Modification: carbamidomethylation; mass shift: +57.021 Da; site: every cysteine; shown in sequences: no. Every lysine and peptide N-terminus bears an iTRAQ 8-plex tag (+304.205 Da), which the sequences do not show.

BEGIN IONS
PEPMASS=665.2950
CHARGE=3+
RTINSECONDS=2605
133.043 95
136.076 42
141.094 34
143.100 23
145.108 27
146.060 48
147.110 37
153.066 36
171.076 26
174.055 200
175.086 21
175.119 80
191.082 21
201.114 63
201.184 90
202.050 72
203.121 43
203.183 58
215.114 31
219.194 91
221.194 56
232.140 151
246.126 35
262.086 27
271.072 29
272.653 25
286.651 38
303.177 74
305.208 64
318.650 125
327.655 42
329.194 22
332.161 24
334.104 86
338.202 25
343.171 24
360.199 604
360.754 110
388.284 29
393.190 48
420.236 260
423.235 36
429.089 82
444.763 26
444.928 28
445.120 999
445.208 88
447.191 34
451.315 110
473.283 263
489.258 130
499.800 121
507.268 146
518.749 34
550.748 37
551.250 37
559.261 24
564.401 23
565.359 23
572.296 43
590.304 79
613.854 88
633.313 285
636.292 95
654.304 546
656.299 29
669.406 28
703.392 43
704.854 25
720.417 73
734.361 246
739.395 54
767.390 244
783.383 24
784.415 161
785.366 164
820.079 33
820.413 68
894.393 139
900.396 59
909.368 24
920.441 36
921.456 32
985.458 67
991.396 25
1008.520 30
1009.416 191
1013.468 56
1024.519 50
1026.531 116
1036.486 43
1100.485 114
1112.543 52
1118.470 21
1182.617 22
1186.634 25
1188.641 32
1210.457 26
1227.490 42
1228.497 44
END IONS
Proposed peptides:
- DSM(ox)IW(diox)DCTCIGAGR (prob. 0.90)
Formula: C73[13C]7H128N23[15N]O29S3
Mass error: -0.7 ppm
Matched intensity: 50%
Bonds covered: 13 of 13
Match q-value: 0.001
Neutral mass: 1992.863 Da
Stretches of unproven order: none
Fragment assignments: 133.043 immonium C(cam) | 175.119 y1 | 215.114 y2-NH3 | 232.140 y2 | 262.086 int(CT) | 303.177 y3 | 305.208 intact tag | 332.161 int(IW(diox)) | 334.104 int(W(diox)D) | 343.171 y4-NH3 | 360.199 y4 | 420.236 b1 | 447.191 int(IW(diox)D) | 473.283 y5 | 489.258 b2-H2O | 507.268 b2 | 590.304 b3-CH4SO | 633.313 y6 | 636.292 b3-H2O | 654.304 b3 | 703.392 b4-CH4SO | 734.361 y7 | 739.395 a4 | 767.390 b4 | 894.393 y8 | 921.456 b5-CH4SO | 985.458 b5 | 1009.416 y9 | 1036.486 b6-CH4SO | 1100.485 b6 | 1210.457 y10-NH3 | 1227.490 y10 | 1228.497 y10 iso1

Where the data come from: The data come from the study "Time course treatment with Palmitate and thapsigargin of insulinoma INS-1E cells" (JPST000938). The sample under study is from Rattus rattus. Conditions of this sample: material: INS-1E insulinoma cells; strain: INS-1E. The proteins underwent trypsin digestion. Acquisition details: instrument LTQ Orbitrap Velos, fragmentation HCD.